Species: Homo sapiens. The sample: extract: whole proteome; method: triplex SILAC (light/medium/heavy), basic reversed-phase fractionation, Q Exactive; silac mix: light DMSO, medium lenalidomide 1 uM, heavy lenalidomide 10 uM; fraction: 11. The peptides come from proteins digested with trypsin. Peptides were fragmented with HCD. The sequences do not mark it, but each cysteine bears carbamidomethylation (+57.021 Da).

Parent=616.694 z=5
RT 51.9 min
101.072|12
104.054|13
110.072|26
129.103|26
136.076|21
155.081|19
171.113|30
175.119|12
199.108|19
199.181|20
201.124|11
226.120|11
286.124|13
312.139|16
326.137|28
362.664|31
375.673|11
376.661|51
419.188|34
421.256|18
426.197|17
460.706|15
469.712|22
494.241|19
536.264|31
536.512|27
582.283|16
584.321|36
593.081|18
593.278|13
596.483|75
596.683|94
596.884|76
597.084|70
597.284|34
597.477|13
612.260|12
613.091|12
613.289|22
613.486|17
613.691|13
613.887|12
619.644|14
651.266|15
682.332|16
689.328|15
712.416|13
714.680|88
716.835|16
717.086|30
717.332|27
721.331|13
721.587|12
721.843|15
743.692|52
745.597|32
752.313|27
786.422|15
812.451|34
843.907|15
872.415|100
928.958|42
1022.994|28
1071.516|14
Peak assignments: y1+ 175.119, y3+ 421.256, y4+ 584.321, y5+ 712.416, y7++ 494.241, y13++ 843.907, y14++ 872.415, y15++ 928.958, y15+++ 619.644, y17++ 1022.994, y17+++ 682.332, y18++ 1071.516, y18+++ 714.680, y19+++ 743.692, y25^5 596.483, b2+ 199.108, b6+ 752.313, b6++ 376.661, b7++ 426.197, b8++ 469.712, b8-H2O++ 460.706, a2+ 171.113, p-H2O^5 613.091, p-NH3^5 613.289, internal-PG 155.081, internal-SI 201.124, internal-PQ 226.120, internal-PGM 286.124, internal-PQCQH 651.266, imm(Q) 101.072, imm(M) 104.054, imm(H) 110.072, imm(Y) 136.076, y25^5 isotope 596.683, y25^5 2nd isotope 596.884, y25^5 3rd isotope 597.084, p-NH3^5 isotope 613.486, p-NH3^5 2nd isotope 613.691, p-NH3^5 3rd isotope 613.887
Sequence: TPQCQHVSPGMLGSINRNDCDKYVFR
How sure: 0.99
Mods: only the fixed ones
Chemical formula: C129H203N41O41S3
Theoretical neutral mass: 3078.4222 Da
Intensity explained: 69%
Bond coverage: 14 of 25
Protein match: Mis18-binding protein 1 (MIS18BP1, Q6P0N0)
Species: Homo sapiens
Precursor neutral mass: 3078.434 Da
Order taken from the database: Q3-H6, G10-M11, S14-D19, C20-D21, V24-F25